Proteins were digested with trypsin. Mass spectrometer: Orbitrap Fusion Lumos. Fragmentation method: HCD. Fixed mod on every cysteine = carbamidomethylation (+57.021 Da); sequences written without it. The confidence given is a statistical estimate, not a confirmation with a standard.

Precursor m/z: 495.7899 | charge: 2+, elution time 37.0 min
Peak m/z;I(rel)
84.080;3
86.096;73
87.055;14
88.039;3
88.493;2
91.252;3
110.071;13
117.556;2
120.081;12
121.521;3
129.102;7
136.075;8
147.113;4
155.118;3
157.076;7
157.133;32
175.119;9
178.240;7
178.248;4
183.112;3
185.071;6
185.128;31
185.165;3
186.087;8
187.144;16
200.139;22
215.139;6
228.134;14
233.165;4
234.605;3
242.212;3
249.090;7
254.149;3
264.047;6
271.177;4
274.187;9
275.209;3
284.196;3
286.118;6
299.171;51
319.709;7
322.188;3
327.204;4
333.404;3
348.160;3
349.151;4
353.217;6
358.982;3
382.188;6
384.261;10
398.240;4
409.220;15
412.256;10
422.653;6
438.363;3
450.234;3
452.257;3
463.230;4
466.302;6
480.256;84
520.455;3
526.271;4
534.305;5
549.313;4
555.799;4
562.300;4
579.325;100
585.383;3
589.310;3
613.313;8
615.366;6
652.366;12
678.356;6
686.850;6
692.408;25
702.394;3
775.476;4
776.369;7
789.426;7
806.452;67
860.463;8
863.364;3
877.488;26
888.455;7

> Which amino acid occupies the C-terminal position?
Arginine, written R.

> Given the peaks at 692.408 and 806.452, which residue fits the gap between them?
The match is asparagine (N): gap 114.044, residue mass 114.043.

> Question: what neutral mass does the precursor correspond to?
Take the m/z, subtract 1.00728, multiply what remains by 2, and you get 989.565 Da.

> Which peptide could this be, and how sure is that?
1. LANLVASFR: 0.99

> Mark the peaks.
imm. L/I at 86.096; imm. N at 87.055; imm. F at 120.081; a_2 at 157.133; y_1 at 175.119; b_2 at 185.128; AN internal at 186.087; NL-CO internal at 200.139; NL internal at 228.134; a_3 at 271.177; LVA internal at 284.196; b_3 at 299.171; y_2 at 322.188; NLV internal at 327.204; a_4 at 384.261; ANLV internal at 398.240; y_3 at 409.220; b_4 at 412.256; y_4-NH3 at 463.230; y_4 at 480.256; y_5-NH3 at 562.300; y_5 at 579.325; b_7-NH3 at 652.366; y_6 at 692.408; y_7-NH3 at 789.426; y_7 at 806.452; y_8-NH3 at 860.463; y_8 at 877.488

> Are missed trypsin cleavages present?
None were missed.

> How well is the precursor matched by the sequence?
Calculation gives m/z 495.7902, hence an error of -0.6 ppm.